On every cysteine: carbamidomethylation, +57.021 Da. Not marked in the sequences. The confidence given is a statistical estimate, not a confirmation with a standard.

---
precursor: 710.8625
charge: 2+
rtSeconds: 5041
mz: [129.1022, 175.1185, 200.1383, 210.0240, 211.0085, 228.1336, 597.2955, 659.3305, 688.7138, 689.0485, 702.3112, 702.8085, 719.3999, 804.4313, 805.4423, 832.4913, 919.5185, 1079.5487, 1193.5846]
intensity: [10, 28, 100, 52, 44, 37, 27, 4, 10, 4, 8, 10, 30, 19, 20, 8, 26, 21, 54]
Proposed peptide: NINCSISESLKR
Assignment confidence: very high, 99%
Modifications: only the fixed ones; Formula: C57H101N19O21S; Calculated monoisotopic mass: 1419.7140 Da; Mass error: -2.5 ppm; Explained intensity: 66%; Cleavages seen: 6 of 11; Protein: hydroxymethylglutaryl-CoA lyase (mvaB, Q88H25); Residues: 112-123; Protein's organism: Pseudomonas putida; Precursor neutral mass: 1419.710 Da
Peak assignments:
a_2	200.14
y_10	1193.58
b_2	228.13
y_6	719.40
y_1	175.12
y_10^2	597.30
y_8	919.52
y_9	1079.55
y_7	832.49
b_6	702.31

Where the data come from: Source organism: Pseudomonas putida KT2440. Cells grown in M9 glucose + casamino acids to mid-log (OD580 ~1.0); whole-cell proteome trypsin digested; label-free LC-MS/MS on Agilent 1200 nanoLC with LTQ Orbitrap XL; MaxQuant/Perseus quantification. Proteolysis: trypsin. Tandem mass spectra were obtained on LTQ Orbitrap XL.